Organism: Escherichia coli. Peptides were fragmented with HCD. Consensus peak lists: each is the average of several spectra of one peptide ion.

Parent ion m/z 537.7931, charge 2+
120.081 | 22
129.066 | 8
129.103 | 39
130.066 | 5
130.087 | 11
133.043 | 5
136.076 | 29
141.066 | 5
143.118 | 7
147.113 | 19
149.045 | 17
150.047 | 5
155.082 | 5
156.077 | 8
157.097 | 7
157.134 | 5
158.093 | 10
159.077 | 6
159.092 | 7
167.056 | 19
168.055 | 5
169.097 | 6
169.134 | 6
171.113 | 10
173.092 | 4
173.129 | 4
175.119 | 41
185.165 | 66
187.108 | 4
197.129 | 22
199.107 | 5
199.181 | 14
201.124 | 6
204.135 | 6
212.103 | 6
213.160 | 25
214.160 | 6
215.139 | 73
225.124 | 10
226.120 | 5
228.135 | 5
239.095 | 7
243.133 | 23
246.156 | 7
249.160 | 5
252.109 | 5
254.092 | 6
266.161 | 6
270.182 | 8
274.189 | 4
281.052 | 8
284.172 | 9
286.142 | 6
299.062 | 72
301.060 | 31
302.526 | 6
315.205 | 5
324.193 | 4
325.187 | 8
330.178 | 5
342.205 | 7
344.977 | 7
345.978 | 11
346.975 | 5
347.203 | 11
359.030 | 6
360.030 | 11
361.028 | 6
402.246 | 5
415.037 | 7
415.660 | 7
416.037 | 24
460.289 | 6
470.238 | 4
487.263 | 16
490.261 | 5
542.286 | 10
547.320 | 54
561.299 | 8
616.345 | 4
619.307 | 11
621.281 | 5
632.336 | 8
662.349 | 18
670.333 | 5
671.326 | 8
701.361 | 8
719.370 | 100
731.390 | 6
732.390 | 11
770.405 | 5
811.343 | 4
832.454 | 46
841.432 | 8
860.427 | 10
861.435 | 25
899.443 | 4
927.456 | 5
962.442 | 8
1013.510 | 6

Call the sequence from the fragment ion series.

The precursor sits at m/z 537.7931 with charge 2+, so the neutral mass is 1073.572 Da.

Start at 19.018 (water plus a proton) and follow the y series from the C-terminus:
y1 175.119: +156.101 = R
y2 246.156: +71.037 = A
y3 347.203: +101.047 = T
y4 460.289: +113.086 = L/I
y5 547.320: +87.031 = S
y6 662.349: +115.029 = D
y7 719.370: +57.021 = G
y8 832.454: +113.084 = L/I
Intact peptide (MH+) less the final y ion: 242.12 = possibly E + L/I, or K + N (order not shown)

So far the sequence reads (242.12 Da)LGDSLTAR, with masses in place of the unread parts. Mass does not tell L from I, so L stands for either.

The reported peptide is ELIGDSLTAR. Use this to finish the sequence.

- EL: calculated 242.127, observed 242.12
The whole peptide comes to 1073.572 Da, against 1073.572 measured.

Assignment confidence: very strong
Identified fragments: 158.09 -> y1-NH3, 175.12 -> y1, 215.14 -> a2, 225.12 -> b2-H2O, 243.13 -> b2, 246.16 -> y2, 286.14 -> int. IGD, 330.18 -> y3-NH3, 347.20 -> y3, 460.29 -> y4, 547.32 -> y5, 662.35 -> y6, 701.36 -> y7-H2O, 719.37 -> y7, 832.45 -> y8